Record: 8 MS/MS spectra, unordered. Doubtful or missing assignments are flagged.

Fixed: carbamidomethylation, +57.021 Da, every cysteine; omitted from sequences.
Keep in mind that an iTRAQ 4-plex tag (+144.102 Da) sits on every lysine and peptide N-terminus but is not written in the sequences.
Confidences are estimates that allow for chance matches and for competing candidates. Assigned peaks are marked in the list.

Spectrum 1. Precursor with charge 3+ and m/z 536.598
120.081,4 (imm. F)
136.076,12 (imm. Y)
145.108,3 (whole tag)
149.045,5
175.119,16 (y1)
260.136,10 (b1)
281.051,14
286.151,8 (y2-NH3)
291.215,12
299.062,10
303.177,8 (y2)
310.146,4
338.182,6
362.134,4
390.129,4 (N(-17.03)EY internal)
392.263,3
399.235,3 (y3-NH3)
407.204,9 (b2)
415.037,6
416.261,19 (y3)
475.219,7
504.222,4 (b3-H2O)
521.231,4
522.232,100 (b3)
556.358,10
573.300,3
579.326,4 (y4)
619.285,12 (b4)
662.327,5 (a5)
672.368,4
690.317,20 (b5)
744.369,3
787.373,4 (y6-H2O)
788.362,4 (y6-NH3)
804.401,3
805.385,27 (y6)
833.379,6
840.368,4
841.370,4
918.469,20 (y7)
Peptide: DFDPAIN(-17.03)EYLQR, probability 0.75
Measured neutral mass: 1606.772 Da

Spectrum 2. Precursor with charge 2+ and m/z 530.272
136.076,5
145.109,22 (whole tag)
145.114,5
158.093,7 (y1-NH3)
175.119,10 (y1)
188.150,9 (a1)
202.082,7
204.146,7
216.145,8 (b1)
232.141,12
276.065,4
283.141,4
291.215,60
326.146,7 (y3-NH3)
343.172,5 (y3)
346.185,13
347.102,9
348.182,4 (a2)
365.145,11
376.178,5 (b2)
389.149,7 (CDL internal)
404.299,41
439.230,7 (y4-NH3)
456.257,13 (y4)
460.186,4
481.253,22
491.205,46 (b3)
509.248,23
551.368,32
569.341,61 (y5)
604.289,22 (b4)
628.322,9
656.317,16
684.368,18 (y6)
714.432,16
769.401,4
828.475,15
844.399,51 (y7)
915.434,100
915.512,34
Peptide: ACDLLD(-18.01)AR, probability 0.85
Elemental formula: C41[13C]3H74N13[15N]O14S
Measured neutral mass: 1058.529 Da
Residues the ladder does not order: D6-A7

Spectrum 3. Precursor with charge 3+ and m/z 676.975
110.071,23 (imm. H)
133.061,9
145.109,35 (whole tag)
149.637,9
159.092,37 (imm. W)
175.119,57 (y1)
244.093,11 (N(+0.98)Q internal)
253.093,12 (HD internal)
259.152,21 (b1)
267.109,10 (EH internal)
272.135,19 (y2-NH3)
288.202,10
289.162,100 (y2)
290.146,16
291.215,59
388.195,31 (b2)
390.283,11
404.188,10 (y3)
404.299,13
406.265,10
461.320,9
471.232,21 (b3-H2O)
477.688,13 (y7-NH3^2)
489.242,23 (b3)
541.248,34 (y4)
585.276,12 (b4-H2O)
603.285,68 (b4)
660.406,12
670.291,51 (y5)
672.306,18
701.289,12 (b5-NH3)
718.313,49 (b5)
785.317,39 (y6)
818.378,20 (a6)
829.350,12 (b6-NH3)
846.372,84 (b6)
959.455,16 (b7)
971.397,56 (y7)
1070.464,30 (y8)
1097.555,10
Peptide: NETNN(+0.98)QIVWDEHDNR, probability 0.99
Elemental formula: C81[13C]3H125N26[15N]O32
Measured neutral mass: 2027.903 Da
Residues the ladder does not order: none

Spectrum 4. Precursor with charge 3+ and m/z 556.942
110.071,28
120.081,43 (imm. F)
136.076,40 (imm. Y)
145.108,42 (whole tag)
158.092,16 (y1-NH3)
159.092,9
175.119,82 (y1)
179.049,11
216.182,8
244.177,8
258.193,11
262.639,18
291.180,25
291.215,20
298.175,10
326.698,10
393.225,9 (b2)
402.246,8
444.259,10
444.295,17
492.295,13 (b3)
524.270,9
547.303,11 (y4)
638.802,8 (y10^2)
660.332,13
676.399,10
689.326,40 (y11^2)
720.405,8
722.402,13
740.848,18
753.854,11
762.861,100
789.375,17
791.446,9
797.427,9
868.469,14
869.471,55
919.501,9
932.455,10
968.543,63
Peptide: FTVYTTNELQMR plus a sodium ion in place of a proton (+21.982 Da), site not determined, probability 0.40
Measured neutral mass: 1667.804 Da

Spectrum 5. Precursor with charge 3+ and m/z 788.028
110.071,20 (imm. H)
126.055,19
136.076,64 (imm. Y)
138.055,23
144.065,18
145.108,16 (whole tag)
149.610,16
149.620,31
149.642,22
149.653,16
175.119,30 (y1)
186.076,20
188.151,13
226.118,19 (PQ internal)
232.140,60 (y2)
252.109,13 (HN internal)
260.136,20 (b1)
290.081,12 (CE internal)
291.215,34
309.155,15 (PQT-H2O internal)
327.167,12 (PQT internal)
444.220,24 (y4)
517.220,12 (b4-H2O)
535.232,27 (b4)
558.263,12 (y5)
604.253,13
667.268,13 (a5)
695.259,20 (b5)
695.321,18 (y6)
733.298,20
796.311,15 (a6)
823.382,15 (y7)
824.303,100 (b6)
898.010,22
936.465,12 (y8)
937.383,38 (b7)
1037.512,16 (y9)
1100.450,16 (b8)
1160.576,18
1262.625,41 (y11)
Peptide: DMGSCEIYPQTIQHNPN(+0.98)GR, probability 0.99
Elemental formula: C95[13C]3H152N29[15N]O34S2
Measured neutral mass: 2361.062 Da
Residues the ladder does not order: M2-S4, P9-Q10, P16-N17

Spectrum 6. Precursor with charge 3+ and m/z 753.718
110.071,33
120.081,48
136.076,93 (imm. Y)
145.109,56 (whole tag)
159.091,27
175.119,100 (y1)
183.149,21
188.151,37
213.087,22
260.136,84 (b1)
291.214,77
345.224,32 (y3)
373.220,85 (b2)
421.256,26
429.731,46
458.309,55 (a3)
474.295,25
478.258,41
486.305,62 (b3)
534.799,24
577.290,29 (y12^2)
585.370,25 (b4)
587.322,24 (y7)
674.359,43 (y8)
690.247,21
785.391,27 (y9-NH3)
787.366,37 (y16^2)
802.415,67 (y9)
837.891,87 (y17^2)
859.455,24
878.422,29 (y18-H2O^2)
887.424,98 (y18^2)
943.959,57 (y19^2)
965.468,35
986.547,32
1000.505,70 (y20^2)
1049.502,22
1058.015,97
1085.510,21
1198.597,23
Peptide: DLLVTGAYEITDQSGGAGGLR and a sodium ion in place of a proton (+21.982 Da), position not fixed by the fragments, probability 0.90
Measured neutral mass: 2258.132 Da

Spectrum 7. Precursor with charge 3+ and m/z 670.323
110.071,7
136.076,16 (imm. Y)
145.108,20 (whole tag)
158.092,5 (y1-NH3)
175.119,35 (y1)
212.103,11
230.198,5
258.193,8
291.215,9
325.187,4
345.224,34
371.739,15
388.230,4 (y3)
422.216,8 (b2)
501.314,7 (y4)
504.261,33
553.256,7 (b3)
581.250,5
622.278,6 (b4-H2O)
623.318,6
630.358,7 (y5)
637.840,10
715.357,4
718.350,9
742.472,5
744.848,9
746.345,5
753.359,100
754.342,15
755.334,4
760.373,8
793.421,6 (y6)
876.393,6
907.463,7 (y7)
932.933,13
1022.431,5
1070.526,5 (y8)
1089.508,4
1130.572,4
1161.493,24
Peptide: NYMSNPSYNYEIVNR picked at isotope +1, probability 0.85
Elemental formula: C85[13C]3H130N23[15N]O28S
Measured neutral mass: 2007.947 Da (M+1 peak)
Residues the ladder does not order: N1-Y2, S4-S7, V13-N14

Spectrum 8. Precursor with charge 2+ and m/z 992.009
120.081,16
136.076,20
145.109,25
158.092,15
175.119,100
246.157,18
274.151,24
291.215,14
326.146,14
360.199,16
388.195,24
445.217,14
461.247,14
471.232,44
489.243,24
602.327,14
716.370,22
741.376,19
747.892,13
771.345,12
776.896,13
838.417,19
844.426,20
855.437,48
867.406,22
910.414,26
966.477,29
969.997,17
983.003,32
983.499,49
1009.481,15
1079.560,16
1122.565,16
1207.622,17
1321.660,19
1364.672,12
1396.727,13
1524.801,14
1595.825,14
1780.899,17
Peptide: unidentified
Measured neutral mass: 1982.003 Da

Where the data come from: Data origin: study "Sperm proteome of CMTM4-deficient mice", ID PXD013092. Species sampled: Mus musculus. Recorded for this sample: material: sperm; itraq mix: Cmtm4 knockout and wild type. Proteolysis: trypsin. Spectrometer: Q Exactive.